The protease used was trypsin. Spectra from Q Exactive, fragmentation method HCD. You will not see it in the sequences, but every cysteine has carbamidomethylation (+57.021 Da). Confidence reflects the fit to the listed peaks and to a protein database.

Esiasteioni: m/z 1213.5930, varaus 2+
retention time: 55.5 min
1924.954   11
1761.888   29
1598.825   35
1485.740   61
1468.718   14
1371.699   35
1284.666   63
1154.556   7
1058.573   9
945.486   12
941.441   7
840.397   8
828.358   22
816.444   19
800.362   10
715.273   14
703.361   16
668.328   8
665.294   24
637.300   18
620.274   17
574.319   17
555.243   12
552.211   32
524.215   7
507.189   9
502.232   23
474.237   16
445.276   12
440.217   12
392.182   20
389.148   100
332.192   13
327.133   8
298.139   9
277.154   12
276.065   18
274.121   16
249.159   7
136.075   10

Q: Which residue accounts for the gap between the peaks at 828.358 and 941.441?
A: The separation is 113.083, consistent with leucine or isoleucine (L/I) at residue mass 113.084.

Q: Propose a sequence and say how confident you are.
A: LCDLYYINSPELELEELNAK, confident, 99%

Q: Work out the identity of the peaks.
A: imm. Y at 136.075, int LY-CO at 249.159, b2 at 274.121, int CD at 276.065, int LY at 277.154, int YY at 327.133, y3 at 332.192, b3 at 389.148, int DLY at 392.182, int LYY at 440.217, y4 at 445.276, a4 at 474.237, b4 at 502.232, int CDLY at 552.211, int DLYY at 555.243, y5 at 574.319, a5 at 637.300, b5 at 665.294, y6 at 703.361, a6 at 800.362, y7 at 816.444, b6 at 828.358, b7 at 941.441, y8 at 945.486, y9 at 1058.573, y11 at 1284.666, y12 at 1371.699, y13-NH3 at 1468.718, y13 at 1485.740, y14 at 1598.825, y15 at 1761.888, y16 at 1924.954